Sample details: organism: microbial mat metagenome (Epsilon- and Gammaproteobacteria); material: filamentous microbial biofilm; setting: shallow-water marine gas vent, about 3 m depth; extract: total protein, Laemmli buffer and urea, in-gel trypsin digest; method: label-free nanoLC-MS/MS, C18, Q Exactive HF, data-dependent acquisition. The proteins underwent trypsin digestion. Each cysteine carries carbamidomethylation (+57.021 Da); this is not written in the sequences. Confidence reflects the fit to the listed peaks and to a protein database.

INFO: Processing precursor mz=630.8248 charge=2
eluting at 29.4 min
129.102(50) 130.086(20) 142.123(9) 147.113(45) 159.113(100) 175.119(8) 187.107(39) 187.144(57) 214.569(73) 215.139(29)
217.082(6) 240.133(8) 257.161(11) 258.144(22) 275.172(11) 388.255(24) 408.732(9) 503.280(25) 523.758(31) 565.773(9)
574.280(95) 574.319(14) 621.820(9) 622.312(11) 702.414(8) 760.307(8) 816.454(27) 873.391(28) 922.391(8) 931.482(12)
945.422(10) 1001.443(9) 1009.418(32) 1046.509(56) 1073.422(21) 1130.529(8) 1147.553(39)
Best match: ITDDNKADLQK
ID confidence: almost certain, 99%
Alternative assignments: -
Chemical formula: C52H89N15O21 | Calculated mass: 1259.6357 Da | Precursor mass error: -0.6 ppm | Bonds covered: 10 of 10 | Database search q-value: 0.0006 | Order not fixed by the main ion series: none
Labelled peaks: 129.102 y1-H2O, 130.086 y1-NH3, 147.113 y1, 187.144 a2, 215.139 b2, 217.082 internal TD, 257.161 y2-H2O, 258.144 y2-NH3, 275.172 y2, 388.255 y3, 408.732 y7 2+, 503.280 y4, 523.758 y9 2+, 565.773 y10-NH3 2+, 574.280 y10 2+, 574.319 y5, 621.820 parent-H2O 2+, 622.312 parent-NH3 2+, 702.414 y6, 816.454 y7, 873.391 b8, 931.482 y8, 1046.509 y9, 1130.529 y10-NH3, 1147.553 y10